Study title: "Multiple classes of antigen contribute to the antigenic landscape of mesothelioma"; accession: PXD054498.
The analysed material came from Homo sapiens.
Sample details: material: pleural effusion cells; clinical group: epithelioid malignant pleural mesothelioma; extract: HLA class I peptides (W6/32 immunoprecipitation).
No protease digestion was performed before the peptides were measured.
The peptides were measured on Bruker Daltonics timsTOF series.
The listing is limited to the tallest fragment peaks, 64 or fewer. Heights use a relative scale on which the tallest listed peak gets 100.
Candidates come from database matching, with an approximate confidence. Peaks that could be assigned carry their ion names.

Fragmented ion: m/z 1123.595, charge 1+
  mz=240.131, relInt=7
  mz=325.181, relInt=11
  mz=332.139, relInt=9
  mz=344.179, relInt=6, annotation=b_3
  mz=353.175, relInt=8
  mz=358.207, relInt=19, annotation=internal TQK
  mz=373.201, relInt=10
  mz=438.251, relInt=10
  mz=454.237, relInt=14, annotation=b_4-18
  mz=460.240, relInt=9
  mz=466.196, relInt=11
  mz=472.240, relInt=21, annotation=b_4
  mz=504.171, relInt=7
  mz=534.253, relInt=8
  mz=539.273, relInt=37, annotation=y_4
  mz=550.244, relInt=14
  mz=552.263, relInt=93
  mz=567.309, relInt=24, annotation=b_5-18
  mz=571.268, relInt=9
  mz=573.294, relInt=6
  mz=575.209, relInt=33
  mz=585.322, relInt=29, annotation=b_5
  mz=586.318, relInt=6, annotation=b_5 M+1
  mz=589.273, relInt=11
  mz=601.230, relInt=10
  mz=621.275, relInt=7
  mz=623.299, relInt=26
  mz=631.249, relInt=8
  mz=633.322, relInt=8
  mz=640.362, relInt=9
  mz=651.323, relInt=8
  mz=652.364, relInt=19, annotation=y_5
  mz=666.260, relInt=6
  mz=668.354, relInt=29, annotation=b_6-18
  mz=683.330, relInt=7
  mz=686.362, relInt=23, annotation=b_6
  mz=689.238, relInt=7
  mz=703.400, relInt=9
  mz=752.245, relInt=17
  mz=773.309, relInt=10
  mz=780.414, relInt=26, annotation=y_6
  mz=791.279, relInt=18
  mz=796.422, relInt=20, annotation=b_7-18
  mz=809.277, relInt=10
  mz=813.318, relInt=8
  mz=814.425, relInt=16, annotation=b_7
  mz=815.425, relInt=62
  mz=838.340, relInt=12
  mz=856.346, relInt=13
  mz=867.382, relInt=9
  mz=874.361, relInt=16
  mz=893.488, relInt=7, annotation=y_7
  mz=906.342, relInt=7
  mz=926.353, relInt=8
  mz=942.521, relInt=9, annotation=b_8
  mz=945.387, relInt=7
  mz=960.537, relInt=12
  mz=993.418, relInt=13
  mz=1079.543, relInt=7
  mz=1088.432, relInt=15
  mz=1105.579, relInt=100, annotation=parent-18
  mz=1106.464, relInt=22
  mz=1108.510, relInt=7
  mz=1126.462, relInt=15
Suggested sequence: ETIQITQKY
Confidence in the match: 0.99
Chemical formula: C50H82N12O17
Monoisotopic mass: 1122.5921 Da
Matched intensity: 39%
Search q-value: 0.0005
Organism: Homo sapiens
Measured neutral mass: 1122.588 Da